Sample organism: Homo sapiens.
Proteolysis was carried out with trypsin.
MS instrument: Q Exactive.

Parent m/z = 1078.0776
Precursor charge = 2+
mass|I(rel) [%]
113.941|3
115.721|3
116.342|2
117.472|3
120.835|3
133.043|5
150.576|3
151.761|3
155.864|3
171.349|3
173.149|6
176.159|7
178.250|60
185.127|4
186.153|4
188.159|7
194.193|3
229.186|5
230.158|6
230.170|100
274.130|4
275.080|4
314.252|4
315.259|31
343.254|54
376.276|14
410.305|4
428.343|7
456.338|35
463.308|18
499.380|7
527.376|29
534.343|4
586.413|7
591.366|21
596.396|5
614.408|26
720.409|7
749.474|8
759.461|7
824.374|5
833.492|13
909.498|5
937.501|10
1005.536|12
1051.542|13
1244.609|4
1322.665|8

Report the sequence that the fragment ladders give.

With m/z 1078.0776 and charge 2+, the precursor has a neutral mass of 2154.141 Da.

Take water plus a proton (19.018) as the start and read the y series from the C-terminus:
y1 376.276: +357.258 = K(+229.16)
y2 463.308: +87.032 = S
y3 534.343: +71.035 = A
y4 591.366: +57.023 = G
y5 720.409: +129.043 = E
y6 833.492: +113.083 = L/I
y8 1005.536: +172.044 = a gap that could be D + G
Remaining mass between the last y ion and MH+: 1149.61 = a gap of unknown composition

b ions read from the N-terminal end; the starting point is a proton (1.007):
b1 343.254: +342.247 = L/I with the terminal +229.16
b2 456.338: +113.084 = L/I
b3 527.376: +71.038 = A
b4 614.408: +87.032 = S
b6 937.501: +323.093 = a gap that could be C(+57.02) + Y
b7 1051.542: +114.041 = N
b ion 1322.665: +271.123 = a gap that could be D + R

Joining the ladders at b 1051.542 and y 1005.536: 99.08 = V

What the steps support is [+229.1629]-LLAS[323.093]NV[172.044]LEGASK[+229.1629]; they leave the rest open. Leu and Ile weigh the same, so both are written L.

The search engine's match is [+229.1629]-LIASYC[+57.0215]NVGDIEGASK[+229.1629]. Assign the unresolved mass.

The gap of 323.093 is YC[+57.0215], calculated 323.094.
The gap of 172.044 is GD, calculated 172.048.
Total: 2154.140 Da calculated, 2154.141 Da from the precursor.

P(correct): 99%
Explained peaks: 133.043 is imm. C(cam), 185.127 is int IA, 230.170 is whole tag, 275.080 is int C[+57.0215]N, 315.259 is a1, 343.254 is b1, 376.276 is y1, 428.343 is a2, 456.338 is b2, 463.308 is y2, 499.380 is a3, 527.376 is b3, 534.343 is y3, 586.413 is a4, 591.366 is y4, 596.396 is b4-H2O, 614.408 is b4, 720.409 is y5, 759.461 is b5-H2O, 833.492 is y6, 937.501 is b6, 1005.536 is y8, 1051.542 is b7, 1322.665 is b10